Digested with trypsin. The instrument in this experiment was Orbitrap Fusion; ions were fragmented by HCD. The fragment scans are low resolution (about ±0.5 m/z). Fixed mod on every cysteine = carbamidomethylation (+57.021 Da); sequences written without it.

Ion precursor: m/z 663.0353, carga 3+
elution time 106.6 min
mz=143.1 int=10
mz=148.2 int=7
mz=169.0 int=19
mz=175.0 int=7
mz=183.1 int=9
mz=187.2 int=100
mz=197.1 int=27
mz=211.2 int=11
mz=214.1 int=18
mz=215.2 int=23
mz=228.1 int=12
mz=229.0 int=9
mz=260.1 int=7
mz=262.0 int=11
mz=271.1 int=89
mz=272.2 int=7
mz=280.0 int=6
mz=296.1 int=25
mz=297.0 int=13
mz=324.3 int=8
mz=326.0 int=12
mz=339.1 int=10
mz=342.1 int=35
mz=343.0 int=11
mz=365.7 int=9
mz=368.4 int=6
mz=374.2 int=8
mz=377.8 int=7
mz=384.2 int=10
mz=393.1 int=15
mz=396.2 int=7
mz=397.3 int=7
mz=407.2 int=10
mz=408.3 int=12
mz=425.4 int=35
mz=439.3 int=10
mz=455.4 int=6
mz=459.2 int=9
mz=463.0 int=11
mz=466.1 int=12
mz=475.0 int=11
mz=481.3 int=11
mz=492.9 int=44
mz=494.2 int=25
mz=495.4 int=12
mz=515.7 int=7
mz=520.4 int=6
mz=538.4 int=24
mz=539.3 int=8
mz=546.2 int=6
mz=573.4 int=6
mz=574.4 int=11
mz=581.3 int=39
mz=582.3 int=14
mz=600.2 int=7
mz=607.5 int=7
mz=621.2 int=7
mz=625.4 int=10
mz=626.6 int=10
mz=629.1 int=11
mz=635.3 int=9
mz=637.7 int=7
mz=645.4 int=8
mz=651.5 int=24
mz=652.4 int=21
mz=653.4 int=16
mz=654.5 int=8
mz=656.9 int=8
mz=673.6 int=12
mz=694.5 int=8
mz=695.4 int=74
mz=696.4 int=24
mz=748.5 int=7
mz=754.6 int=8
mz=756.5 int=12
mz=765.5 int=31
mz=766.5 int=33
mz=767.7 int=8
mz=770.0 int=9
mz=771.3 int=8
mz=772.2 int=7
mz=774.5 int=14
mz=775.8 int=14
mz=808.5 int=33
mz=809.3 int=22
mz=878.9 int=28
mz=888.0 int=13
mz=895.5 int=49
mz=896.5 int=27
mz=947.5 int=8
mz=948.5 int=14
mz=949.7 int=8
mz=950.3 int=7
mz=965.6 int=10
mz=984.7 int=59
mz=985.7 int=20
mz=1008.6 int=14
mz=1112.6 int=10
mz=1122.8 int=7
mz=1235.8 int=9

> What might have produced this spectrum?
TIPVVELLNLSINSTMSR [confident]

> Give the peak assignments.
y3 (393.1) | y4 (494.2) | y5 (581.3) | y6 (695.4) | y7 (808.5) | y8 (895.5) | y9 (1008.6) | y10 (1122.8) | y11 (1235.8) | b2 (215.2) | a2 (187.2) | b2-H2O or y3^2 (197.1) | y5 13C (582.3) | y6 13C (696.4) | y7 13C (809.3) | y8 13C (896.5)

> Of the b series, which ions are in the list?
b2.

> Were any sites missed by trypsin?
None.